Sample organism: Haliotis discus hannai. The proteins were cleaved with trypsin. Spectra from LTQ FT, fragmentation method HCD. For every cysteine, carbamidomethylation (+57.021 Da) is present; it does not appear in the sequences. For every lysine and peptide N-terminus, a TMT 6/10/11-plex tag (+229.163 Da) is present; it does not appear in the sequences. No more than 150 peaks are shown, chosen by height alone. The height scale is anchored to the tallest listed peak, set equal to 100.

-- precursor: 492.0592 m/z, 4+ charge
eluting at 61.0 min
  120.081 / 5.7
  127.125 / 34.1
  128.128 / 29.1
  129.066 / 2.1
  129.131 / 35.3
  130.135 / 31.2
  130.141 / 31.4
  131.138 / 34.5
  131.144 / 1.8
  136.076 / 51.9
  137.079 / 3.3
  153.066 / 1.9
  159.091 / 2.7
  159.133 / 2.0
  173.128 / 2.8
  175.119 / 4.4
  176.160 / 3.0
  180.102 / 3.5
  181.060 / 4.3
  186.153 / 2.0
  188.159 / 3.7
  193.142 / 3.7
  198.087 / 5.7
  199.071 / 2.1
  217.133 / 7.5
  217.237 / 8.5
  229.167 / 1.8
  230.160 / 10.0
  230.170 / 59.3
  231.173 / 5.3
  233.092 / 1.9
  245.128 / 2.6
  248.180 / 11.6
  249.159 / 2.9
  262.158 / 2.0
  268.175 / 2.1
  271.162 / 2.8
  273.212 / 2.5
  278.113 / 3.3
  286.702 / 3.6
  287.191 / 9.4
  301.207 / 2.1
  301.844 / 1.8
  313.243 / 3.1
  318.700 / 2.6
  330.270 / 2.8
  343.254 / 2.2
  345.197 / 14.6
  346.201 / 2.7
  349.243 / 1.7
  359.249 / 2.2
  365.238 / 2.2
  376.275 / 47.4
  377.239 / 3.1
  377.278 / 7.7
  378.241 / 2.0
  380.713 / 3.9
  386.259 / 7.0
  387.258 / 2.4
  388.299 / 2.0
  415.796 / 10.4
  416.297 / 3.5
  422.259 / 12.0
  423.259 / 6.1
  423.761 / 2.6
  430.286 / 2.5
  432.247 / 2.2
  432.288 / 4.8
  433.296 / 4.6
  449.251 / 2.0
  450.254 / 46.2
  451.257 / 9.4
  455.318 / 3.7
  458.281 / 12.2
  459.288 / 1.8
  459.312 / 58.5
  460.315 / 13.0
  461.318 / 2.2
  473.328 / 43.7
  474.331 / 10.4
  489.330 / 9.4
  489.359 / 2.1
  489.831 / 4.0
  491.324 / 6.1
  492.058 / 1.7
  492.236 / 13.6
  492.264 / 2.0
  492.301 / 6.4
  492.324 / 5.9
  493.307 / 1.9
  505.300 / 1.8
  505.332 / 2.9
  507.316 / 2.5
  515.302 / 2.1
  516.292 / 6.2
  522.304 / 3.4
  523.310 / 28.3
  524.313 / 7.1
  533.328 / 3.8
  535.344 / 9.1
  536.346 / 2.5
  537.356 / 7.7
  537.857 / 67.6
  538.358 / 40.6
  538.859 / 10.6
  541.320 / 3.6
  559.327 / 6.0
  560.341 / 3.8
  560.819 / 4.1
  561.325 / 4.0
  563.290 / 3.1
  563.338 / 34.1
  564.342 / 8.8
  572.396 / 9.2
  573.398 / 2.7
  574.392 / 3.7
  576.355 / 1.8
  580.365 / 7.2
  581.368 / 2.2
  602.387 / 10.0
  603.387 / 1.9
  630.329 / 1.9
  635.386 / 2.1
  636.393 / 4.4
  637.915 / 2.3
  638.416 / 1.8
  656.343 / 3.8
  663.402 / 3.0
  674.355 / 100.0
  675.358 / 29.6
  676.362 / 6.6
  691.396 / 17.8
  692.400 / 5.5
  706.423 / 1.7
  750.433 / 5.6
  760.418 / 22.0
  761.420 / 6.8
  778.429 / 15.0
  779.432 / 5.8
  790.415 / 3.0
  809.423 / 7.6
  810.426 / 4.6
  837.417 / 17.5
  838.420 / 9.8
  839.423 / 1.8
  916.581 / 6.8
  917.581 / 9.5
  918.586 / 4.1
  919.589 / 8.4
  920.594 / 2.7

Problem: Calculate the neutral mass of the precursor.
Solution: 1964.208 Da, from (m/z − 1.00728) × 4.

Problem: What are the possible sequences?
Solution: GYIQSLPFKPK, 99%

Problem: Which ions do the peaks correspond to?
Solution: 120.081 Imm-F; 127.125 reporter ion; 128.128 reporter ion; 129.131 reporter ion; 130.135 reporter ion; 130.141 reporter ion; 131.138 reporter ion; 131.144 reporter ion; 136.076 Imm-Y; 137.079 Imm-Y isotope; 217.133 internal PF-CO; 230.170 tag ion; 231.173 tag ion isotope; 245.128 internal PF; 287.191 b1; 359.249 y1-NH3; 376.275 y1; 377.278 y1 isotope; 415.796 y3 2+; 416.297 y3 2+ isotope; 422.259 a2; 423.259 a2 isotope; 432.247 b2-H2O; 450.254 b2; 451.257 b2 isotope; 455.318 y2-H2O; 473.328 y2; 474.331 y2 isotope; 489.330 y4 2+; 489.831 y4 2+ isotope; 492.058 p 4+; 505.332 internal FK; 535.344 a3; 536.346 a3 isotope; 537.857 y5 2+; 538.358 y5 2+ isotope; 538.859 y5 2+ 2nd isotope; 563.338 b3; 564.342 b3 isotope; 602.387 internal PFK; 603.387 internal PFK isotope; 637.915 y7 2+; 638.416 y7 2+ isotope; 663.402 a4; 691.396 b4; 692.400 b4 isotope; 750.433 a5; 760.418 b5-H2O; 761.420 b5-H2O isotope; 778.429 b5; 779.432 b5 isotope

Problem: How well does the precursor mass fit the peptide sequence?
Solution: With a calculated m/z of 492.0590, the error comes to +0.5 ppm.